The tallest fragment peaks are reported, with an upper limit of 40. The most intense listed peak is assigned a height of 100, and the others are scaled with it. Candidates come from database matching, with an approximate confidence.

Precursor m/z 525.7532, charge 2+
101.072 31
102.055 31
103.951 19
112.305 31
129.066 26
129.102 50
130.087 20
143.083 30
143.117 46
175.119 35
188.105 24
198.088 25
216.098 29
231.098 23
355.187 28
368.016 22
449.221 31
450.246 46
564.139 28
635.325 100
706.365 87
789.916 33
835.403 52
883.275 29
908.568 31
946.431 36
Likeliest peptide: NTEAGQGAFR
Confidence: 0.99
Formula: C43H67N15O16; Intensity explained: 54%; Protein: Isoleucine--tRNA ligase (ileS, S5ZYU2); Position in protein: 339-348
What each peak is:
101.072 31 Q immonium
102.055 31 E immonium
103.951 19 unassigned
112.305 31 unassigned
129.066 26 internal AG
129.102 50 unassigned
130.087 20 unassigned
143.083 30 unassigned
143.117 46 unassigned
175.119 35 y1
188.105 24 a2
198.088 25 b2-18
216.098 29 b2
231.098 23 internal TE
355.187 28 unassigned
368.016 22 unassigned
449.221 31 unassigned
450.246 46 y4
564.139 28 unassigned
635.325 100 y6
706.365 87 y7
789.916 33 unassigned
835.403 52 y8
883.275 29 unassigned
908.568 31 unassigned
946.431 36 unassigned

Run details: Recorded for this sample: organism: Treponema pedis; material: cell pellet. The proteins had been digested by trypsin. Instrument: Q Exactive.